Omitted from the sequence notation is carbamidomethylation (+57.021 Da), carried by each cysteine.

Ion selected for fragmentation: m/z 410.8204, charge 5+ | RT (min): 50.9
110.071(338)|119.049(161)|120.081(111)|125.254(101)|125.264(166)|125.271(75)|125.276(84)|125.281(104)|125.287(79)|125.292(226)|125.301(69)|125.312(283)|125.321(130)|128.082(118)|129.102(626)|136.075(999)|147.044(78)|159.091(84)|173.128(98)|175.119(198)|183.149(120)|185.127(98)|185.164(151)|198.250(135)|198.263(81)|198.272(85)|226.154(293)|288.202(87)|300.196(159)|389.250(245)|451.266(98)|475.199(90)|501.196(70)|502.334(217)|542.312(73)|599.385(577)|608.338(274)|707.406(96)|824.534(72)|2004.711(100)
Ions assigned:
* 175.12 = y1 +R
* 288.20 = y2 +L
* 389.25 = y3 +T
* 502.33 = y4 +L
* 599.39 = y5 +P
* 300.20 = y5(2+)
* 824.53 = y7 +PK
* 542.31 = y14(3+)
* 226.15 = internal PK
* 110.07 = imm H
* 136.08 = imm Y
Ranking:
* YTCHVQHEGLPKPLTLR at M+1 - 0.90
Mods: only the fixed ones | Formula: C91H145N27O25S | Matched intensity: 45% | Neutral mass: 2049.066 Da (M+1 peak)

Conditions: In terms of species, the sample is from Homo sapiens. Experimental condition: material: Burkitt lymphoma cells; extract: phosphotyrosine enrichment; method: Q Exactive LC-MS/MS. The proteins were cleaved with trypsin. Fragment ions were generated by HCD.